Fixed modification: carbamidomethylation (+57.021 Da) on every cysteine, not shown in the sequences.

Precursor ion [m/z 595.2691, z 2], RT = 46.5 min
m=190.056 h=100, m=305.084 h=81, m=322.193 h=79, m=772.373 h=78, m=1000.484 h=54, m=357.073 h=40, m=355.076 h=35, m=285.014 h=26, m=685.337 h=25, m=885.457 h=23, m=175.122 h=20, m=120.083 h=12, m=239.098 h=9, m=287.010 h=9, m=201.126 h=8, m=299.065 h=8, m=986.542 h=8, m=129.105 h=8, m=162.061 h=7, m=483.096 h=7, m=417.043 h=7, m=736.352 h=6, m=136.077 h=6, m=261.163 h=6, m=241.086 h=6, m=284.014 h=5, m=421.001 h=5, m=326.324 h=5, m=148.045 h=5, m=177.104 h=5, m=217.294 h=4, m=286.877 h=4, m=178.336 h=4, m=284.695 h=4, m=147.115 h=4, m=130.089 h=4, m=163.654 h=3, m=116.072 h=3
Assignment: [+42.0106]-M[+15.9949]DLSTFDFR
Conf.: 99%
Also possible: nothing close
Chemical formula: C52H76N12O18S | Intensity explained: 68% | Bond coverage: 6 of 8 | Neutral mass: 1188.524 Da | Order not shown by the fragments: T5-D7
Interpreted peaks: b1 at 190.056, b2 at 305.084, y2 at 322.193, y6 at 772.373, y8 at 1000.484, y5 at 685.337, y7 at 885.457, y1 at 175.122, F immonium at 120.083, internal LS at 201.126, a1 at 162.061, b2-CH4SO at 241.086

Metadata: The biological material was derived from Homo sapiens. Fragmentation mode: HCD.